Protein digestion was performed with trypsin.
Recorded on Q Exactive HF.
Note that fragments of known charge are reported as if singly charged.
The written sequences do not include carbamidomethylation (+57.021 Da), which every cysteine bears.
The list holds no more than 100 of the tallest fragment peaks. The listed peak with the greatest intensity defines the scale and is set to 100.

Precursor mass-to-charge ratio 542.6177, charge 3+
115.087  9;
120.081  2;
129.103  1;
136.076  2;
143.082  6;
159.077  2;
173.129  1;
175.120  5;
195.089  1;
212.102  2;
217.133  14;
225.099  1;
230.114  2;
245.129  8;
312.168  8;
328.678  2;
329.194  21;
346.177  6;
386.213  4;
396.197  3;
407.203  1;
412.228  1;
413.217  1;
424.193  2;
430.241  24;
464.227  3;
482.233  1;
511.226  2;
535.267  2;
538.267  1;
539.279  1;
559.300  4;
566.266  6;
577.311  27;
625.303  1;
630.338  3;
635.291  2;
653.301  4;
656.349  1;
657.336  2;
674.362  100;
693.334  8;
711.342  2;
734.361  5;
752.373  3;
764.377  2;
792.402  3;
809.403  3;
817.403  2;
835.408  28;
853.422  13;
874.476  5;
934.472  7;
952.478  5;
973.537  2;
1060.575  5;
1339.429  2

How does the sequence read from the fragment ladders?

In neutral form, the 3+ precursor at m/z 542.6177 has a mass of 1624.831 Da.

y ladder from the C-terminus, baseline water + proton = 19.018:
y1 175.120: +156.102 = R
y3 329.194: +154.074 = a gap consistent with G + P
y4 430.241: +101.047 = T
y5 577.311: +147.070 = F
y6 674.362: +97.051 = P
y8 874.476: +200.114 = a gap consistent with L/I + S, or T + V
y9 973.537: +99.061 = V
y10 1060.575: +87.038 = S
From the last y ion to the intact peptide (MH+): 565.26 = unidentified residues

Start at 1.007 (a proton) and follow the b series from the N-terminus:
b2 143.082: +142.075 = perhaps A + A
b3 230.114: +87.032 = S
b ion 566.266: +336.152 = unidentified residues
b ion 653.301: +87.035 = S
b ion 752.373: +99.072 = V
b ion 853.422: +101.049 = T
b ion 952.478: +99.056 = V

The steps fix [142.075 Da]S[336.152 Da]SVTVPFT[154.074 Da]R, where a mass stands for residues that they leave open.

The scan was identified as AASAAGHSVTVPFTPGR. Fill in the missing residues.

- AA: calculated 142.074, observed 142.075
- AAGH: calculated 336.155, observed 336.152
- PG: calculated 154.074, observed 154.074
The whole peptide comes to 1624.832 Da, against 1624.831 measured.

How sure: 99%
Peak annotations: a2 = 115.09 | imm. F = 120.08 | b2 = 143.08 | internal AS = 159.08 | y1 = 175.12 | internal GH = 195.09 | b3-H2O = 212.10 | internal PF-CO = 217.13 | internal HS = 225.10 | b3 = 230.11 | internal PF = 245.13 | y3-NH3 = 312.17 | y6-H2O^2 = 328.68 | y3 = 329.19 | internal PFT = 346.18 | y4-H2O = 412.23 | y4-NH3 = 413.22 | y4 = 430.24 | y5-H2O = 559.30 | b7 = 566.27 | y5 = 577.31 | a8 = 625.30 | b8-H2O = 635.29 | b8 = 653.30 | y6-H2O = 656.35 | y6-NH3 = 657.34 | y6 = 674.36 | b9-H2O = 734.36 | b9 = 752.37 | b10-H2O = 835.41 | b10 = 853.42 | y8 = 874.48 | b11-H2O = 934.47 | b11 = 952.48 | y9 = 973.54 | y10 = 1060.58